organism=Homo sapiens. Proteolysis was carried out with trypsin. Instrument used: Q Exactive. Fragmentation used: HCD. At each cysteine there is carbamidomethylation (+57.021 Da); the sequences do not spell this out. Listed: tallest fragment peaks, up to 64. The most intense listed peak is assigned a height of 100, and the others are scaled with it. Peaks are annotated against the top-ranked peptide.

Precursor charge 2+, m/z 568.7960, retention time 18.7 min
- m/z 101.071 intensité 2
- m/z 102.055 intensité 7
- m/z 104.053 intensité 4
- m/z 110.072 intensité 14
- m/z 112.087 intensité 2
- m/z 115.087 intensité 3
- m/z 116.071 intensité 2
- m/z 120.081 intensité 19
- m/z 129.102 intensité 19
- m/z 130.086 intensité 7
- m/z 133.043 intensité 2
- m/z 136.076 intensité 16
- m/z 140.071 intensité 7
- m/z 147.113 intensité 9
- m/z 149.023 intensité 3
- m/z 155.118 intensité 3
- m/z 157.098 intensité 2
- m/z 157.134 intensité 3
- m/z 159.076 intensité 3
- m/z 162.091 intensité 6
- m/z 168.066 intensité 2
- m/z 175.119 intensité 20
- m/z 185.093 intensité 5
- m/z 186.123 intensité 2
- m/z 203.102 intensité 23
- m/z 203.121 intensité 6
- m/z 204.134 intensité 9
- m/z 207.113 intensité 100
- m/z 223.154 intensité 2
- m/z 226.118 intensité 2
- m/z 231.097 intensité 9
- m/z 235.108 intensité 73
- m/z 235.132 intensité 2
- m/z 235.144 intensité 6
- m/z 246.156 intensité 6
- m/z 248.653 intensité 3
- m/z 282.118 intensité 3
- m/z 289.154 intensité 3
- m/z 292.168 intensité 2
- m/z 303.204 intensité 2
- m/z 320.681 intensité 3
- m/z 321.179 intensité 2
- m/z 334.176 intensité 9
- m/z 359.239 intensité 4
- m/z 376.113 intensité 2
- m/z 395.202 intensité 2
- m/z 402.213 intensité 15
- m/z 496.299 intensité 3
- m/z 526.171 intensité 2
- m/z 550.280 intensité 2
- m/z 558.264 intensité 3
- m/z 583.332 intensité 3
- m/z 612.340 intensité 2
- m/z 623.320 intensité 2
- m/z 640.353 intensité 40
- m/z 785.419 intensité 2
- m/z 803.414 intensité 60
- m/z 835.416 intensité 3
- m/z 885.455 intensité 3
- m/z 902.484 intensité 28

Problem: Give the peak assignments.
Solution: 175.119 y_1; 246.156 y_2; 359.239 y_3; 496.299 y_4; 583.332 y_5; 292.168 y_5++; 640.353 y_6; 320.681 y_6++; 803.414 y_7; 402.213 y_7++; 902.484 y_8; 235.108 b_2; 334.176 b_3; 623.320 y_6-NH3; 885.455 y_8-NH3; 207.113 a_2; 282.118 GSH internal; 395.202 GSHL internal; 110.072 imm(H); 112.087 imm(R-NH3); 120.081 imm(F); 136.076 imm(Y)

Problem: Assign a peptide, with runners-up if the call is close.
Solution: SFVYGSHLAR (prob. 0.99)

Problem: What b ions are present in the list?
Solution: b2 and b3.

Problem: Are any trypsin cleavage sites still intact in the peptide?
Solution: There are none.